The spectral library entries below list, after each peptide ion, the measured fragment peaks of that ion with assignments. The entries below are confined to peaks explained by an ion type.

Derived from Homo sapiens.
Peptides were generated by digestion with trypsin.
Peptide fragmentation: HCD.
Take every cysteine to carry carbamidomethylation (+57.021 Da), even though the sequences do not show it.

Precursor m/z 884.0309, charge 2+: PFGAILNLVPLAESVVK
120.081 14 (F immonium)
129.102 5 (y1-H2O)
147.113 8 (y1)
185.128 5 (AI internal)
211.144 4 (PL internal)
217.134 36 (a2)
228.134 6 (LN internal)
242.150 9 (GAI internal)
245.128 21 (b2)
246.181 11 (y2)
276.134 6 (FGA internal)
282.181 9 (PLA internal)
302.150 40 (b3)
341.219 8 (ILN internal)
345.192 24 (a4)
373.187 100 (b4)
411.224 17 (PLAE internal)
432.282 14 (y4)
458.277 31 (a5)
486.271 58 (b5)
498.257 5 (PLAES internal)
561.325 7 (y5)
571.362 13 (a6)
597.326 8 (PLAESV internal)
599.356 25 (b6)
632.364 7 (y6)
713.399 12 (b7)
809.461 6 (b8-NH3)
826.484 16 (b8)
842.498 96 (y8)
908.528 7 (b9-NH3)
925.552 16 (b9)
941.567 41 (y9)
1054.652 22 (y10)
1168.694 38 (y11)
1281.779 40 (y12)
1394.865 12 (y13)
1522.923 10 (y15)
Confidence: almost certain

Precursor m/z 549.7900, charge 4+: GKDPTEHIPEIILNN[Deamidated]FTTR
120.082 45 (F immonium)
175.120 11 (y1)
186.124 8 (b2)
199.107 5 (PT internal)
213.087 7 (DP internal)
227.104 27 (PE internal)
228.134 10 (LN internal)
230.078 6 (NN[Deamidated] internal)
251.151 11 (HI internal)
276.168 19 (y2)
301.148 6 (b3)
340.189 13 (IPE internal)
377.215 99 (y3)
524.287 77 (y4)
552.775 7 (b10^2+)
578.292 11 (PTEHI internal)
639.312 79 (y5)
665.857 9 (b12^2+)
735.337 7 (y6-H2O)
736.329 25 (y6-NH3)
753.353 100 (y6)
849.409 22 (y7-NH3)
866.440 28 (y7)
878.436 33 (b8)
1217.612 8 (b11)
Confidence: almost certain